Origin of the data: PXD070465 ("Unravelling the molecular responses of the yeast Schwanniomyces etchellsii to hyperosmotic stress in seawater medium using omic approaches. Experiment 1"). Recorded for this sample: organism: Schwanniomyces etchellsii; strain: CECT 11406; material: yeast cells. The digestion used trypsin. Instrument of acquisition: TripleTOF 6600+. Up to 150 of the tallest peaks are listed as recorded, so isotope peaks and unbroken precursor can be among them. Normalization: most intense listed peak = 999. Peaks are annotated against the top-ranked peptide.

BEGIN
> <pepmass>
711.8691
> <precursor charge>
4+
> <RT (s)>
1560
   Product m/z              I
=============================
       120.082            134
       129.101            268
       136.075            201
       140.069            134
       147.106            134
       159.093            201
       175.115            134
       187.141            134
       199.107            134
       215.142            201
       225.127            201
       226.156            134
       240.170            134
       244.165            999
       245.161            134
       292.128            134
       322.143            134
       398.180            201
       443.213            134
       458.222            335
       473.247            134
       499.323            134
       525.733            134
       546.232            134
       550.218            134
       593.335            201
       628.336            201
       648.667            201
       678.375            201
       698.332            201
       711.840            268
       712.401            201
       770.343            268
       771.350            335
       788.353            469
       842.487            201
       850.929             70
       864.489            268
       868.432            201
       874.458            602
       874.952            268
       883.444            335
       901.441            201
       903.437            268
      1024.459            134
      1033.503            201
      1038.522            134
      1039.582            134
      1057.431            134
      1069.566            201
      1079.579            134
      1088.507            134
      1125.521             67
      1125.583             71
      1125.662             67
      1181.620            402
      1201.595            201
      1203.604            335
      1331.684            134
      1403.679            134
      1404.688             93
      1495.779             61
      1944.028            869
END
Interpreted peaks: 120.082: imm. F; 129.101: y1-18; 215.142: a2; 225.127: b2-18; 226.156: y2-18; 244.165: y2; 628.336: b6; 648.667: y18^3+; 770.343: b7-18; 788.353: b7; 874.458: y16^2+; 883.444: b8-18; 901.441: b8; 1033.503: y9; 1203.604: y11; 1331.684: y12; 1495.779: b14-18; 1944.028: y18
Proposed sequence: ELADKAC[+57.0215]IPVTTTIQGLGAFDQRDPK (strong, 90%)
Modified residues: carbamidomethylation on C7
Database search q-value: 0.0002